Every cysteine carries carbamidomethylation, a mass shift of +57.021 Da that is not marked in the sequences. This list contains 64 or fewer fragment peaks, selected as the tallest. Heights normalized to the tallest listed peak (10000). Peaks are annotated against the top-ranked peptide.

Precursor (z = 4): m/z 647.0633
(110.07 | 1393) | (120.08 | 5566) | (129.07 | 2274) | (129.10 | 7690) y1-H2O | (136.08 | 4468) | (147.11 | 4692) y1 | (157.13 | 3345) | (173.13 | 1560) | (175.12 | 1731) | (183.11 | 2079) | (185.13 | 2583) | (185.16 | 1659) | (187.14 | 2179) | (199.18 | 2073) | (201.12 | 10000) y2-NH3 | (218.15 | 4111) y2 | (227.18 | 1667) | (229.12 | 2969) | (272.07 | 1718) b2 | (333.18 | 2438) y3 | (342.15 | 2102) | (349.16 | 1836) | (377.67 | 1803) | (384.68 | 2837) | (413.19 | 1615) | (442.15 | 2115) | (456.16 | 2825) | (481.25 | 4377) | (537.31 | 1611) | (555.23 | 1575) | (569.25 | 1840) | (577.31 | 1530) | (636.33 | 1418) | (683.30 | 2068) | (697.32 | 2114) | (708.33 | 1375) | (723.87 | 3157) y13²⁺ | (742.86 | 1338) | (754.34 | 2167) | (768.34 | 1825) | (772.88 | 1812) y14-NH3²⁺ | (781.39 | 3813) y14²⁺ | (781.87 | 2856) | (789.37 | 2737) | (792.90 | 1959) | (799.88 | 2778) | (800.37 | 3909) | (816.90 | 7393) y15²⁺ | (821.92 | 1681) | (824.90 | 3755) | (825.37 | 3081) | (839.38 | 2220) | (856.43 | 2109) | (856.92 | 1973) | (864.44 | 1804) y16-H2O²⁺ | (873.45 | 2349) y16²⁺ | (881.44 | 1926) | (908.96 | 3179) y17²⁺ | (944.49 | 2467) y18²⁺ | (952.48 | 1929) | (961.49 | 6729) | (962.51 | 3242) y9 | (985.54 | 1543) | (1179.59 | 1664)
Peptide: [-17.0265]-QCANLQAAIADAEQRGEMALKDAK (good)
Modifications: cyclisation to pyroglutamate on the N-terminus
Chemical formula: C106H177N33O38S2
Calculated monoisotopic mass: 2584.2374 Da
Precursor error: -5.1 ppm
Explained intensity: 34%
Cleavages seen: 11 of 23
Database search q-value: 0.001
Observed mass: 2584.224 Da
Stretches of unproven order: Q1-C2, A3-Q6, A12-R15, G16-K21

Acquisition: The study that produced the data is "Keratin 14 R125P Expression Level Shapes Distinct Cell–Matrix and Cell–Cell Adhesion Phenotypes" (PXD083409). Species sampled: Homo sapiens. Sample conditions: material: integrin adhesion complexes from keratinocytes; time: 72 h culture; extract: DTBP-crosslinked integrin adhesion complex isolation, in-gel trypsin digestion. The digesting enzyme was trypsin. Instrument used: Q Exactive HF.